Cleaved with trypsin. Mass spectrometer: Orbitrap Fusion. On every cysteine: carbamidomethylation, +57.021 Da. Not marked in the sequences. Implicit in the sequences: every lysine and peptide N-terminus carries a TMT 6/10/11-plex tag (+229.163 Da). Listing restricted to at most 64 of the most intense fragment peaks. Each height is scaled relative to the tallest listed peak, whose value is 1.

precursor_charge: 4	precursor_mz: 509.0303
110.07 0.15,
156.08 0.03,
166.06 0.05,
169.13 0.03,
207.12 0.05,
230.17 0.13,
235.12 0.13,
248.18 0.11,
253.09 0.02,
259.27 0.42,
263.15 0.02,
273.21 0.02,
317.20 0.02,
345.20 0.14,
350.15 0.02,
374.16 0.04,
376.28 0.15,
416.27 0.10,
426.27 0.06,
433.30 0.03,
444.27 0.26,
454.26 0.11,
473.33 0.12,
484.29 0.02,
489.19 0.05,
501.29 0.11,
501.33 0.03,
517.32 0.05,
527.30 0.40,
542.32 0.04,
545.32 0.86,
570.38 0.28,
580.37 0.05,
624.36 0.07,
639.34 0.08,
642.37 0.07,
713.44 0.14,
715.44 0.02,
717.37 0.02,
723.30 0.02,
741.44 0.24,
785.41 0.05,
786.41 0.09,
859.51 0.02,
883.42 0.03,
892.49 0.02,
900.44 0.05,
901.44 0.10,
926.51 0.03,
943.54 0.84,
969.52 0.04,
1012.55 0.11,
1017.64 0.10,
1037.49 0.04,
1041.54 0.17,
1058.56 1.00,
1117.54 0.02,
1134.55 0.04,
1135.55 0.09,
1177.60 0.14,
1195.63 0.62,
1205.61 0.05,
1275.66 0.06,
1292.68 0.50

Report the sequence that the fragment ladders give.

Charge 4+ and m/z 509.0303 put the neutral mass of the precursor at 2032.092 Da.

y series from the C-terminal end, starting value H2O + H+ (19.018):
y1 376.28: +357.26 = K(+229.16)
y2 473.33: +97.05 = P
y3 570.38: +97.05 = P
y? 943.54: +373.16 = a gap, not read here
y? 1058.56: +115.02 = a mass that would fit D
y? 1195.63: +137.07 = H
y? 1292.68: +97.05 = P
Gap between the last y ion and the whole peptide (MH+): 740.42 = a gap, not read here

b ions: N-terminus first, starting mass one proton (1.007):
b1 345.20: +344.19 = D with the terminal +229.16
b2 444.27: +99.07 = V
b3 545.32: +101.05 = T
b4 642.37: +97.05 = P
b5 741.44: +99.07 = V

From these steps alone: DVTPVPH(115.02 Da)(373.16 Da)PPK.

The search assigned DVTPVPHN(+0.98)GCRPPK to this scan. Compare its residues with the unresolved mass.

115.02 = N(+0.98) (calculated 115.027)
373.16 = GC(+57.02)R (calculated 373.153)
Total: 2032.093 Da calculated, 2032.092 Da from the precursor.

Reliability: 0.99
Peak identities: 376.28 = y1 +K, 473.33 = y2 +P, 570.38 = y3 +P, 943.54 = y6 +GCR, 1058.56 = y7 +N(+0.98), 1195.63 = y8 +H, 1292.68 = y9 +P, 345.20 = b1 +D, 444.27 = b2 +V, 545.32 = b3 +T, 642.37 = b4 +P, 741.44 = b5 +V, 926.51 = y6-17, 1041.54 = y7-17, 1275.66 = y9-17, 527.30 = b3-18, 624.36 = b4-18, 317.20 = a1, 416.27 = a2, 517.32 = a3, 713.44 = a5, 207.12 = internal PH-28, 235.12 = internal PH, 253.09 = internal HN(+0.98), 350.15 = internal PHN(+0.98), 374.16 = internal GCR, 489.19 = internal N(+0.98)GCR, 723.30 = internal PHN(+0.98)GCR, 110.07 = imm H, 230.17 = cleaved tag